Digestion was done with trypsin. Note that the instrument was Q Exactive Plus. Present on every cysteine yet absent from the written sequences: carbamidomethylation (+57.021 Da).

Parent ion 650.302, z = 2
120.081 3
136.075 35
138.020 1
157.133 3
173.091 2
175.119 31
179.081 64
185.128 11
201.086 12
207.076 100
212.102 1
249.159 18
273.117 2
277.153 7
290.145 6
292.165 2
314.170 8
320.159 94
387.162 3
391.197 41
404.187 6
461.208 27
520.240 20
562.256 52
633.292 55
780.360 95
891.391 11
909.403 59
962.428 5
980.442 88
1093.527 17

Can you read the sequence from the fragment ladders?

The precursor is at m/z 650.302, its charge is 2+, and its neutral mass is 1298.589 Da.

For the y series, read from the C-terminus and start from water plus a proton (19.018):
y1 175.119: +156.101 = R
y2 290.145: +115.026 = D
y3 404.187: +114.042 = N
y4 461.208: +57.021 = G
y5 562.256: +101.048 = T
y6 633.292: +71.036 = A
y7 780.360: +147.068 = F
y8 909.403: +129.043 = E
y9 980.442: +71.039 = A
y10 1093.527: +113.085 = L/I
From the end of the y ladder to the whole peptide (MH+): 206.07 = Y with the terminal +43.01

b series read N-terminus first; origin at a proton (1.007):
b1 207.076: +206.069 = Y with the terminal +43.01
b2 320.159: +113.083 = L/I
b3 391.197: +71.038 = A
b4 520.240: +129.043 = E

The peptide comes out as (+43.01)-YLAEFATGNDR, calculated mass 1298.589 Da. The steps do not tell L from I, so the letters chosen there are not shown by the ladders.

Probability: 0.90
Peak annotations: b_1+ 207.076, y_7+ 780.360, b_2+ 320.159, y_9+ 980.442, a_1+ 179.081, y_8+ 909.403, y_6+ 633.292, y_5+ 562.256, b_3+ 391.197, Imm-Y 136.075, y_1+ 175.119, y_4+ 461.208, b_4+ 520.240, y_10+ 1093.527, int AE 201.086, y_8-H2O+ 891.391, int LA 185.128, int LAE 314.170, y_3+ 404.187, y_2+ 290.145, y_9-H2O+ 962.428, y_3-NH3+ 387.162, Imm-F 120.081, int LA-CO 157.133, a_2+ 292.165, y_2-NH3+ 273.117, int AT 173.091